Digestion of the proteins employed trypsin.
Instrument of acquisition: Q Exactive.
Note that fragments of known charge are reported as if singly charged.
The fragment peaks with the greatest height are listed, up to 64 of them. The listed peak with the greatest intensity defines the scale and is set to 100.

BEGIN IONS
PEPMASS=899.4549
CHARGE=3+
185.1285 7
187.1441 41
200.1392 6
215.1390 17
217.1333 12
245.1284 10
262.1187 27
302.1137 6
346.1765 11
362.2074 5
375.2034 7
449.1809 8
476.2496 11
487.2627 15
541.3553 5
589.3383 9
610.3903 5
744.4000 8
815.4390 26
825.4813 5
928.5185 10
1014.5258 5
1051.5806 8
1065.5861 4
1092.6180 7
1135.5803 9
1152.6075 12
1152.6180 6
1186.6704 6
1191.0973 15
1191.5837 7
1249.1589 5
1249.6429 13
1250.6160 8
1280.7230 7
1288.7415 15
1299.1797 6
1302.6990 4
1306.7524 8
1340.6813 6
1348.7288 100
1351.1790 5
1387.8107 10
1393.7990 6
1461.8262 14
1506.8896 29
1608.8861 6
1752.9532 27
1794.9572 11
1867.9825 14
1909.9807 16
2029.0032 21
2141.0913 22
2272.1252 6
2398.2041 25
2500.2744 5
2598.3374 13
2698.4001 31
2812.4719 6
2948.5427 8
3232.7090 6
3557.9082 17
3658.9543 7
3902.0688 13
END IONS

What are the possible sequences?
LAMDENIDWFIPVSHIASAVPNTR
Match probability: 0.99
Other possibilities: none

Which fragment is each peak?
185.1285 -> b2, 449.1809 -> internal DWF, 487.2627 -> y4, 744.4000 -> y7, 815.4390 -> y8, 928.5185 -> y9, 1065.5861 -> y10, 1135.5803 -> y11-NH3, 1152.6075 -> y11, 1191.0973 -> y21++, 1348.7288 -> y13, 1461.8262 -> y14, 1608.8861 -> y15, 1794.9572 -> y16, 1909.9807 -> y17

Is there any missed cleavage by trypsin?
None were missed.

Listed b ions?
b2.

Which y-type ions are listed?
y4, y7, y8, y9, y10, y11, y13, y14, y15, y16, y17 and y21.

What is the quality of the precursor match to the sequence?
The expected m/z is 899.4549, making the error 0.0 ppm.